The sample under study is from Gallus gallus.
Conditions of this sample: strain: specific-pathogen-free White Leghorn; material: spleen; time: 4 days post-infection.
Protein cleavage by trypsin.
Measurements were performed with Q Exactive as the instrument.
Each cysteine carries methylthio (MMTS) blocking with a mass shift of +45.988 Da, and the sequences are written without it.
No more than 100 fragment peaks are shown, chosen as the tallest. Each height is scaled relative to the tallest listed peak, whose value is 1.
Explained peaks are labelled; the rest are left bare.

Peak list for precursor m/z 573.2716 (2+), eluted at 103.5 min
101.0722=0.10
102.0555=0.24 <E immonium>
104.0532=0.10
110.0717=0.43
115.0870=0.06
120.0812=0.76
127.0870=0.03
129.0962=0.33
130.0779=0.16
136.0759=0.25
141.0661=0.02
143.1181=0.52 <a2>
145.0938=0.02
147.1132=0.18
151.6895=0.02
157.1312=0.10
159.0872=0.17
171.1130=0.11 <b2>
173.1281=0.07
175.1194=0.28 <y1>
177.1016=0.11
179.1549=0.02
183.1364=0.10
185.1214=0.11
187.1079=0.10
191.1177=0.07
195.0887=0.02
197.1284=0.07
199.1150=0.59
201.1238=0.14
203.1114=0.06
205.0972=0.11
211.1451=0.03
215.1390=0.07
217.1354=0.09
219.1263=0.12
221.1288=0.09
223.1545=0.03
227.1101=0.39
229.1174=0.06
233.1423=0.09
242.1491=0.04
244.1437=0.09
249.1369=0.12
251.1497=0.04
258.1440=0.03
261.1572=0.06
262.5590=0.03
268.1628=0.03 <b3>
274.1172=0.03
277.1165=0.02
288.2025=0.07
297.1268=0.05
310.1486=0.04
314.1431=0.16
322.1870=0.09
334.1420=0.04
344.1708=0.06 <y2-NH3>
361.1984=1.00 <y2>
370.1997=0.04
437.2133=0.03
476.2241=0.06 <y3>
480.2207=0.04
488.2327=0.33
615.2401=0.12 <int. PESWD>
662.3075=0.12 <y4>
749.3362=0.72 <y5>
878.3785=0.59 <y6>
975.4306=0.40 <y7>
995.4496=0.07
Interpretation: GLPESWDWR - confident
Elemental formula: C53H72N14O15; Share of listed intensity explained: 39%; Bonds covered: 7 of 8; Neutral mass: 1144.529 Da; Termini: one end was not made by the enzyme; Order not shown by the fragments: G1-L2